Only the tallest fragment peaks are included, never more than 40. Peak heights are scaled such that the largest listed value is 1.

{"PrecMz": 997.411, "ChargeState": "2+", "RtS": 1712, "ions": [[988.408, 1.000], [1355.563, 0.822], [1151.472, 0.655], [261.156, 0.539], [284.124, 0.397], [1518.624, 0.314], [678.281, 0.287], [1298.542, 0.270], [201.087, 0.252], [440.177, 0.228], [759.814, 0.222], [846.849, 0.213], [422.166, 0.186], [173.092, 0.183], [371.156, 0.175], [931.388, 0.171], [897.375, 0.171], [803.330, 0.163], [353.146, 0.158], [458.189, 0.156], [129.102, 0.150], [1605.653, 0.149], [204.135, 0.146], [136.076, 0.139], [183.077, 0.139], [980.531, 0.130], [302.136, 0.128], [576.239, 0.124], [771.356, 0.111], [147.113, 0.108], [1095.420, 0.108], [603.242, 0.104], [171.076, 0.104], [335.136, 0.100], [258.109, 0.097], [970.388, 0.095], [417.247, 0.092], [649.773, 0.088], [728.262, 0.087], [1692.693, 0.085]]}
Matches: {"EATSSYGFYGC[Carbamidomethyl]H[Carbamidomethyl]C[Carbamidomethyl]GVGGK": "favoured"}
Assigned peaks: 129.10 is y1-H2O | 136.08 is Y immonium | 147.11 is y1 | 173.09 is a2 | 183.08 is b2-H2O | 201.09 is b2 | 204.14 is y2 | 261.16 is y3 | 284.12 is b3-H2O | 302.14 is b3 | 371.16 is b4-H2O | 417.25 is y5 | 458.19 is b5-H2O | 576.24 is y10 2+ | 649.77 is y11 2+ | 678.28 is y12 2+ | 759.81 is y13 2+ | 771.36 is y7 | 803.33 is y14 2+ | 846.85 is y15 2+ | 897.38 is y16 2+ | 931.39 is y8 | 988.41 is y9 | 1151.47 is y10 | 1298.54 is y11 | 1355.56 is y12 | 1518.62 is y13 | 1605.65 is y14 | 1692.69 is y15

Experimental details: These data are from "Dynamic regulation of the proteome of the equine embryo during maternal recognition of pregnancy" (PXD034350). Taxonomy: Equus caballus. Sample conditions: material: embryo (conceptus). Proteins were proteolysed with trypsin. Spectra were recorded on Q Exactive HF using HCD fragmentation.